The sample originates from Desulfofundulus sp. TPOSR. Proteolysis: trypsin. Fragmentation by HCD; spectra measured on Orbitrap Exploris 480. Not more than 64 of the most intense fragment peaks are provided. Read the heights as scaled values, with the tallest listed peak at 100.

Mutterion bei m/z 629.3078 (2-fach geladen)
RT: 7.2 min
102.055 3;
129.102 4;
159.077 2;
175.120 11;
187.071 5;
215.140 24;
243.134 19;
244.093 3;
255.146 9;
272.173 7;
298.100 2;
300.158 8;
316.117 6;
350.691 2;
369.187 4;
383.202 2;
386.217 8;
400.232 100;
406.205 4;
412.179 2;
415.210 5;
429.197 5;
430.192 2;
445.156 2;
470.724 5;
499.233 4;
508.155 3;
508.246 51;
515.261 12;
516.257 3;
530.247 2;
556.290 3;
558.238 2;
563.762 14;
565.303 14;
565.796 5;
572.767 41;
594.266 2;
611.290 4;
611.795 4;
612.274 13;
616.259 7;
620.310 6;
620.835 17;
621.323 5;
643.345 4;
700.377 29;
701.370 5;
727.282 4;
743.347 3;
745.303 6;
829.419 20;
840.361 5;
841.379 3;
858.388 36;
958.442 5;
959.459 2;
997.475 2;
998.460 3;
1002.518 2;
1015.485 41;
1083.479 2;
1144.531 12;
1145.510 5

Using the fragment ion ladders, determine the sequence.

A neutral mass of 1256.601 Da follows from the precursor at m/z 629.3078 with charge 2+.

y ions, from the C-terminus, starting at water plus a proton (19.018):
y1 175.120: +156.102 = R
y3 400.232: +225.112 = a mass that would fit P + Q
y4 515.261: +115.029 = D
y5 643.345: +128.084 = K
y6 700.377: +57.032 = G
y7 829.419: +129.042 = E
y(n) 1015.485: +186.066 = a mass that would fit W, or A + D, or E + G
y(n) 1144.531: +129.046 = E
From: last y ion; to: whole peptide (MH+); difference: 113.08 = L/I

b series from the N-terminal end, starting value H+ (1.007):
b2 243.134: +242.127 = a mass that would fit E + L/I, or K + N
b3 300.158: +57.024 = G
b4 429.197: +129.039 = E
b5 558.238: +129.041 = E
b7 743.347: +185.109 = a mass that would fit G + K
b8 858.388: +115.041 = D
Step from the last b ion to MH+ less water: 381.21 = a gap that this step does not resolve

The steps fix LEGEEGKD[gap 225.112]R, where a mass stands for residues that they leave open. L = Leu or Ile.

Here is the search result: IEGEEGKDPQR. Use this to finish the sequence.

PQ accounts for the 225.112 gap (calc. 225.111).
The peptide's calculated mass is 1256.600 Da.

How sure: very high
Marked peaks:
E immonium	102.055
internal EG-CO	159.077
y1	175.120
internal EG	187.071
a2	215.140
b2	243.134
b3	300.158
internal EGE	316.117
y6^2	350.691
y3-NH3	383.202
y3	400.232
y7-H2O^2	406.205
y7^2	415.210
b4	429.197
internal EGKD	430.192
internal EGEE	445.156
y8-H2O^2	470.724
y9-H2O^2	499.233
y9^2	508.246
y4	515.261
a5	530.247
b5	558.238
y10-H2O^2	563.762
y10^2	572.767
precursor-H2O^2	620.310
y5	643.345
y6	700.377
b7	743.347
y7	829.419
b8-H2O	840.361
b8	858.388
y9-H2O	997.475
y9-NH3	998.460
y9	1015.485
b10	1083.479
y10	1144.531